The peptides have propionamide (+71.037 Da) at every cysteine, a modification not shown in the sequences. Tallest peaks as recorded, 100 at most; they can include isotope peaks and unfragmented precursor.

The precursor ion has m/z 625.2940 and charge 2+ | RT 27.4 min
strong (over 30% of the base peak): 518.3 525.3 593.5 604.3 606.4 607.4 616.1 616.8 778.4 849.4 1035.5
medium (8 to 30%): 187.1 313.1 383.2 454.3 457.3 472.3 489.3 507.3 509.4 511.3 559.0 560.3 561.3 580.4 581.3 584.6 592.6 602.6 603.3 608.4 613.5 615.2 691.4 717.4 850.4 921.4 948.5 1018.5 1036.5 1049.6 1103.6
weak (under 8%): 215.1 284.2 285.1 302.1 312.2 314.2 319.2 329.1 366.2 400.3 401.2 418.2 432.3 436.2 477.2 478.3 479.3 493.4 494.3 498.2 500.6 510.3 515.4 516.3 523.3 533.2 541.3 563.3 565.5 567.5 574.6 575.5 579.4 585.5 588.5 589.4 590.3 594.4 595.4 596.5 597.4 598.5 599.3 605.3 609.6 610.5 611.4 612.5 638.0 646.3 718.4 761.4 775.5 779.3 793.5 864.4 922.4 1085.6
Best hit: TINGM(ox)IDANER
Assignment confidence: confident
Mods: oxidation on M5
Formula: C49H84N16O20S
Calculated monoisotopic mass: 1248.5769 Da
Matched intensity: 36%
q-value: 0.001
Species: Clostridioides difficile
Ions assigned: a_2+ (187.1) | b_2+ (215.1) | b_3-NH3+ (312.2) | b_3+ (329.1) | y_3-H2O+ (400.3) | y_3+ (418.2) | y_4-NH3+ (472.3) | y_4+ (489.3) | y_9-H2O++ (509.4) | b_5-NH3+ (516.3) | y_9++ (518.3) | b_5+ (533.2) | y_5+ (604.3) | y_5+ isotope (605.3) | p-H2O++ (616.1) | b_6+ (646.3) | y_6+ (717.4) | y_6+ isotope (718.4) | b_7+ (761.4) | y_7+ (864.4) | y_8+ (921.4) | y_8+ isotope (922.4) | y_9-NH3+ (1018.5) | y_9+ (1035.5) | y_9+ isotope (1036.5)

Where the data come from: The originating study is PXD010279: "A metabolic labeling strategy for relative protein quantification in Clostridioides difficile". Species sampled: Clostridioides difficile 630. Sample details: strain: 630Δerm; material: cells; extract: cytosolic protein fraction; medium: brain heart infusion (BHI) complex medium; time: late exponential phase; internal standard: 15N-labelled cells grown on 15N-CDCM. Digestion enzyme: trypsin. Run on LTQ Orbitrap Velos, fragmented with CID. Fragment tolerance: 0.5 m/z.